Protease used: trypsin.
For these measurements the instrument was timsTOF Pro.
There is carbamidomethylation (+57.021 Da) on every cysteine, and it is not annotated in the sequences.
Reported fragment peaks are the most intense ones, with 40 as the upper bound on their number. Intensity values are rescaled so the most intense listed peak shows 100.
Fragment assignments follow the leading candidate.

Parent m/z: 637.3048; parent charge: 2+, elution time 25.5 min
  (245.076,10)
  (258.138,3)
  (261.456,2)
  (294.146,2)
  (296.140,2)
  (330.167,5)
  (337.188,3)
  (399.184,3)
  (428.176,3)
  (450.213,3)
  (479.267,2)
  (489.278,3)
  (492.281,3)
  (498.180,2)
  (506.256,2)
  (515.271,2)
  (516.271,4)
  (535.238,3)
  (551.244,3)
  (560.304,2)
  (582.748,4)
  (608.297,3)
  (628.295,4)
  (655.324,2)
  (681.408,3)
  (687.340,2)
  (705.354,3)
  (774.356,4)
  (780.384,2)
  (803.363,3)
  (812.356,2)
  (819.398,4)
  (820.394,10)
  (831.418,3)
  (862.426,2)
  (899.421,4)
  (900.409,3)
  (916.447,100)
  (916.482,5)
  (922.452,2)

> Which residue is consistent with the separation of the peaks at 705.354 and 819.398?
Difference 114.044, in line with asparagine (N) (residue mass 114.043).

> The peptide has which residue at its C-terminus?
R = arginine.

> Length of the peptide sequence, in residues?
11 residues long.

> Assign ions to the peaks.
489.28 (y4), 705.35 (y6), 819.40 (y7), 916.45 (y8), 515.27 (y9(2+)), 245.08 (b2), 687.34 (y6-H2O), 899.42 (y8-NH3), 450.21 (y8-NH3(2+)), 551.24 (b5-H2O), 330.17 (a3), 628.30 (precursor-H2O(2+)), 428.18 (int PNSE)

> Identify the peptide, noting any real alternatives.
DEIPNSESINR (99%)

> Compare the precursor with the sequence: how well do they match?
Since the calculated m/z is 637.3046, the error works out to +0.3 ppm.

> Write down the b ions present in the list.
b2.